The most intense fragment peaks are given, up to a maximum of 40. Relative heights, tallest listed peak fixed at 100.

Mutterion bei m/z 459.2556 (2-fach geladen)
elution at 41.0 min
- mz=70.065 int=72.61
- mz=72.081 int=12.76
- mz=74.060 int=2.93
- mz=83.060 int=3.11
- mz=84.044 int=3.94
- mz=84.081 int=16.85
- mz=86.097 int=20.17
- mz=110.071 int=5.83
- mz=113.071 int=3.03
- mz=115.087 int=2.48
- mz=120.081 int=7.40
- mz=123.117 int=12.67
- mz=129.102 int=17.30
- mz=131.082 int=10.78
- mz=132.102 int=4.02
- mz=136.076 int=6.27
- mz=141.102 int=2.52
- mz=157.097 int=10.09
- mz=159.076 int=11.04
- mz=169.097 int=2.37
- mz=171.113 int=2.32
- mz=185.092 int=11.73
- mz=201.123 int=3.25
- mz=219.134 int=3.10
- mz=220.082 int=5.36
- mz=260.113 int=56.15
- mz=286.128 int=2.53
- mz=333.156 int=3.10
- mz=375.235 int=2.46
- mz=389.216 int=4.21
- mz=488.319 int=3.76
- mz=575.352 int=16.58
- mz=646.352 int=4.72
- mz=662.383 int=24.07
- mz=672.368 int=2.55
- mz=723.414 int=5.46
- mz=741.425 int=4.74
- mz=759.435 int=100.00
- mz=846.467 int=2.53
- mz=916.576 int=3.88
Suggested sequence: ASPSSIRSL
Assignment confidence: almost certain
Modified residues: none
Calculated monoisotopic mass: 916.4978 Da
Precursor error: -1.2 ppm
Explained intensity: 61%
Bond coverage: 8 of 8
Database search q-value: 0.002
Protein match: DNA replication licensing factor MCM5 (MCM5, P33992)
Protein positions: 132-140
Residues whose order the peaks leave open: none
Annotated peaks: 70.065 -> immonium P, 86.097 -> immonium L/I, 131.082 -> a2, 132.102 -> y1, 157.097 -> int(SP-CO), 159.076 -> b2, 185.092 -> int(SP), 201.123 -> y2-H2O, 219.134 -> y2, 375.235 -> y3, 488.319 -> y4, 575.352 -> y5, 662.383 -> y6, 741.425 -> y7-H2O, 759.435 -> y7, 846.467 -> y8

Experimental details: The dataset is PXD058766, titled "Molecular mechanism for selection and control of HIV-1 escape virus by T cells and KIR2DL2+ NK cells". Species listed for the study: Homo sapiens and Human immunodeficiency virus 1. Protease digestion: not performed. Note that the instrument was Q Exactive HF.